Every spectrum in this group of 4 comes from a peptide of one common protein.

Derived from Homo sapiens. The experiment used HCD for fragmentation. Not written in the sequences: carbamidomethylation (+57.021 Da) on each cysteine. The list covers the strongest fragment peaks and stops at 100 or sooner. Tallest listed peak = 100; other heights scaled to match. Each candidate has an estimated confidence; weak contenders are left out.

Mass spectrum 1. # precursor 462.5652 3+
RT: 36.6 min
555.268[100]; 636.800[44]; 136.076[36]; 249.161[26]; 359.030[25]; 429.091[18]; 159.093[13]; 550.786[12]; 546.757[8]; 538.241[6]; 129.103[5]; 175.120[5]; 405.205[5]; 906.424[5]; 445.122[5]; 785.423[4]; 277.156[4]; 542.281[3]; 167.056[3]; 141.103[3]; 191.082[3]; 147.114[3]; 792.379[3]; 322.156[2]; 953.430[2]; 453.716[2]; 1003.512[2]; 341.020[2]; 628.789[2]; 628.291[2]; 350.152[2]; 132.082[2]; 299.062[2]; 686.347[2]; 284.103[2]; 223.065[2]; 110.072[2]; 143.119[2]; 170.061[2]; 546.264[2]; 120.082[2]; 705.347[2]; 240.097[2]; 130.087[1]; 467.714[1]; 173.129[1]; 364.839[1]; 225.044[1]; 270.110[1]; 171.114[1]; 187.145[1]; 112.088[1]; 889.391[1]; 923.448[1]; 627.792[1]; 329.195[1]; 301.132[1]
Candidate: LYWNSYNNRR
Est. probability: 99%
Peak annotations: 175.120 y1, 405.205 y6++, 923.448 y7, 555.268 y8++, 636.800 y9++, 277.156 b2, 542.281 y4-NH3, 705.347 y5-NH3, 792.379 y6-NH3, 906.424 y7-NH3, 453.716 y7-NH3++, 546.264 y8-H2O++, 546.757 y8-NH3++, 627.792 y9-H2O++, 628.291 y9-NH3++, 249.161 a2, 301.132 int(WN), 322.156 int(YW-CO), 350.152 int(YW), 112.088 imm. R-NH3, 136.076 imm. Y, 159.093 imm. W, 628.789 y9-NH3++ isotope

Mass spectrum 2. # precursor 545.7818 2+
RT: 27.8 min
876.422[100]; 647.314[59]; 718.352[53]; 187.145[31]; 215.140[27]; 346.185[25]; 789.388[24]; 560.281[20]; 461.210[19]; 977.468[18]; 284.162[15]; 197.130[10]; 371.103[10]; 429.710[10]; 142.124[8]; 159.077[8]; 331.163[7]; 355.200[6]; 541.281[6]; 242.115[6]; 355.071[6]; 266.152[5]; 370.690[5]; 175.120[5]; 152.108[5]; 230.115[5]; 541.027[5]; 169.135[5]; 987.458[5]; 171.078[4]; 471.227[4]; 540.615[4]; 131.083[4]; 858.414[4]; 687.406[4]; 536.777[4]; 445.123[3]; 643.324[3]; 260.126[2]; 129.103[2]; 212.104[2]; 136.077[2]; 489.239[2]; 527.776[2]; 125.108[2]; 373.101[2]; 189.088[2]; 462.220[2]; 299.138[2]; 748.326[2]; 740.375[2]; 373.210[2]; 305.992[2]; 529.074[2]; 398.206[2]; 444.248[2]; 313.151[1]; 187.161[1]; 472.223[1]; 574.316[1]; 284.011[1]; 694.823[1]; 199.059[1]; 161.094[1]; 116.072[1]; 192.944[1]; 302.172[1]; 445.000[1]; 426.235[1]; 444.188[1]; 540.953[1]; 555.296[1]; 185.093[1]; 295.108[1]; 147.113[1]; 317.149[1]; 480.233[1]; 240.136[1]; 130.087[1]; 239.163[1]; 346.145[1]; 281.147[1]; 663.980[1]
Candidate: LTSAASVDGNR
Est. probability: 99%
Peak annotations: 175.120 y1, 346.185 y3, 461.210 y4, 560.281 y5, 647.314 y6, 718.352 y7, 789.388 y8, 876.422 y9, 977.468 y10, 489.239 y10++, 215.140 b2, 302.172 b3, 373.210 b4, 444.248 b5, 444.188 y4-NH3, 858.414 y9-H2O, 429.710 y9-H2O++, 480.233 y10-H2O++, 197.130 b2-H2O, 284.162 b3-H2O, 355.200 b4-H2O, 426.235 b5-H2O, 187.145 a2, 536.777 precursor-H2O++, 131.083 int(SA-CO), 159.077 int(SA), 161.094 int(TS-CO), 171.078 int(TS-H2O), 189.088 int(TS), 212.104 int(SAA-H2O), 230.115 int(SAA), 242.115 int(TSA-H2O), 260.126 int(TSA), 317.149 int(SAAS), 331.163 int(TSAA)

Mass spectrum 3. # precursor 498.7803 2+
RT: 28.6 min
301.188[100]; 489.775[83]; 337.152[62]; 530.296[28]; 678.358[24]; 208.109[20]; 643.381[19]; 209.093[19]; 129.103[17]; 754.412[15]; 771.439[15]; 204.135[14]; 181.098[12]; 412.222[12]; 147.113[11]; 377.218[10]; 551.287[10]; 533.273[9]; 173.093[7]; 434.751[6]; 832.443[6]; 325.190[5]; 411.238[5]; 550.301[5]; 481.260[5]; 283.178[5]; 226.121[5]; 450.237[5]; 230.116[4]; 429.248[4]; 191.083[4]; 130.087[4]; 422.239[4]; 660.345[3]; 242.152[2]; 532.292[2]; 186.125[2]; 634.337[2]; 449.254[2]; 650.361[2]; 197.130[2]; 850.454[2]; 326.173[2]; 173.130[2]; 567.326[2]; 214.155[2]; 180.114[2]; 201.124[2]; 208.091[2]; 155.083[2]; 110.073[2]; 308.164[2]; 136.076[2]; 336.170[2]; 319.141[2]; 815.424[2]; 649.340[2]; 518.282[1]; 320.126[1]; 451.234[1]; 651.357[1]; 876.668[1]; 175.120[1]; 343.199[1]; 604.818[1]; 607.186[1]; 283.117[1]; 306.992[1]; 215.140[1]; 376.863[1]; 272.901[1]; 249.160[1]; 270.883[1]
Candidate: QPQLTQPGK
Est. probability: 99%
Peak annotations: 147.113 y1, 204.135 y2, 301.188 y3, 429.248 y4, 530.296 y5, 643.381 y6, 771.439 y7, 434.751 y8++, 226.121 b2, 850.454 b8, 129.103 y1-H2O, 130.087 y1-NH3, 186.125 y2-H2O, 283.178 y3-H2O, 411.238 y4-H2O, 412.222 y4-NH3, 754.412 y7-NH3, 377.218 y7-H2O++, 208.109 b2-H2O, 209.093 b2-NH3, 336.170 b3-H2O, 337.152 b3-NH3, 449.254 b4-H2O, 450.237 b4-NH3, 550.301 b5-H2O, 551.287 b5-NH3, 678.358 b6-H2O, 832.443 b8-H2O, 489.775 precursor-H2O++, 155.083 int(PG), 197.130 int(LT-H2O), 214.155 int(QL-CO), 215.140 int(LT), 230.116 int(TQ), 242.152 int(QL), 325.190 int(QLT-H2O), 343.199 int(QLT)

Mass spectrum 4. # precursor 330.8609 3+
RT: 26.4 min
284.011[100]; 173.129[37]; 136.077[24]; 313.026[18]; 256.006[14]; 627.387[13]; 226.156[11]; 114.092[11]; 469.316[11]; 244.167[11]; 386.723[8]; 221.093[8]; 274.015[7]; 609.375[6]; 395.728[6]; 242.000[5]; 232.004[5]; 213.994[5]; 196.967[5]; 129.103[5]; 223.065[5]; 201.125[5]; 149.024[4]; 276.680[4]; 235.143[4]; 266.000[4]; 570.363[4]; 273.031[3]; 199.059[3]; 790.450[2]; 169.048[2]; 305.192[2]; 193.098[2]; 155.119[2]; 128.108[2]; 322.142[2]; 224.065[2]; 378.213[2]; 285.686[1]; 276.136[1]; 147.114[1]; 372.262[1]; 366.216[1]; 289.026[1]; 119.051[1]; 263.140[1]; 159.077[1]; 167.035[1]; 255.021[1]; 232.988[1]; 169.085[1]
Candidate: TVYGTPKPK
Est. probability: 99%
Peak annotations: 147.114 y1, 244.167 y2, 372.262 y3, 469.316 y4, 570.363 y5, 285.686 y5++, 627.387 y6, 790.450 y7, 395.728 y7++, 201.125 b2, 129.103 y1-H2O, 226.156 y2-H2O, 276.680 y5-H2O++, 609.375 y6-H2O, 305.192 y6-H2O++, 386.723 y7-H2O++, 173.129 a2, 322.142 int(YGT), 136.077 imm. Y

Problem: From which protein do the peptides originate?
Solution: Protein NDRG2 (NDRG2, Q9UN36).

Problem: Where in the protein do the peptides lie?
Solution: TVYGTPKPK (53-61), LYWNSYNNRR (232-241), QPQLTQPGK (294-302), LTSAASVDGNR (333-343).

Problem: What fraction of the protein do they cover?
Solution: 39/371 residues (11%).